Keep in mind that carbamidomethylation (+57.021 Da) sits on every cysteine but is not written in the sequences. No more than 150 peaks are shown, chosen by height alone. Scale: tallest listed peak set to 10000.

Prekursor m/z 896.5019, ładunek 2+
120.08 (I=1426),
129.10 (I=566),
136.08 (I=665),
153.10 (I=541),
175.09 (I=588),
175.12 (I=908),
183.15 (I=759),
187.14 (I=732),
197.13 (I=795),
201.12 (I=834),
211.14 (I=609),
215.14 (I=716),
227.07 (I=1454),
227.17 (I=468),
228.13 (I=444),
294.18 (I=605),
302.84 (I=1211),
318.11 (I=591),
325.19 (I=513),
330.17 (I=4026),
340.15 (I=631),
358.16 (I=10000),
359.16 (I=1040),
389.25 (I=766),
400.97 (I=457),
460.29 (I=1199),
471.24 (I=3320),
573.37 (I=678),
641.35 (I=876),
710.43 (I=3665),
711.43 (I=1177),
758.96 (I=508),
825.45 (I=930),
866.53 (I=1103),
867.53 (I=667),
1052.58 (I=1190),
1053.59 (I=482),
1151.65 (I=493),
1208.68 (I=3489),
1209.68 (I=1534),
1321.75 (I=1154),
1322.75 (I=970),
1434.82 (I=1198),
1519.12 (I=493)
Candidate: [Acetyl]-SDILLGVNIDHIATLR (firm, 99%)
Modified residues: acetylation on the N-terminus
Calculated monoisotopic mass: 1790.9890 Da
Error: +0.1 ppm
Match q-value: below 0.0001
Residues the ladder does not order: S1-I3, N8-I9, T14-L15
Peak labels: 175.12 -> y1, 187.14 -> internal TL-CO, 197.13 -> internal TL-H2O, 215.14 -> internal TL, 227.07 -> b2-H2O, 227.17 -> internal IL, 228.13 -> internal NI, 330.17 -> a3, 340.15 -> b3-H2O, 358.16 -> b3, 359.16 -> b3 M+1, 389.25 -> y3, 460.29 -> y4, 471.24 -> b4, 573.37 -> y5, 641.35 -> b6, 710.43 -> y6, 711.43 -> y6 M+1, 825.45 -> y7, 1052.58 -> y9, 1053.59 -> y9 M+1, 1151.65 -> y10, 1208.68 -> y11, 1209.68 -> y11 M+1, 1321.75 -> y12, 1322.75 -> y12 M+1, 1434.82 -> y13

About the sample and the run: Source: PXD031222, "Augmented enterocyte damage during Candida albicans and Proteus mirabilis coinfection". The study covers Candida albicans and Proteus mirabilis HI4320. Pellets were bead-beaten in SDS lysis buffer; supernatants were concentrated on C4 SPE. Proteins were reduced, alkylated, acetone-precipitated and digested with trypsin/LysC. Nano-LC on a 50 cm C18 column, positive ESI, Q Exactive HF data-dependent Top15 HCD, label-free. Cleaved with trypsin. Run on Q Exactive HF.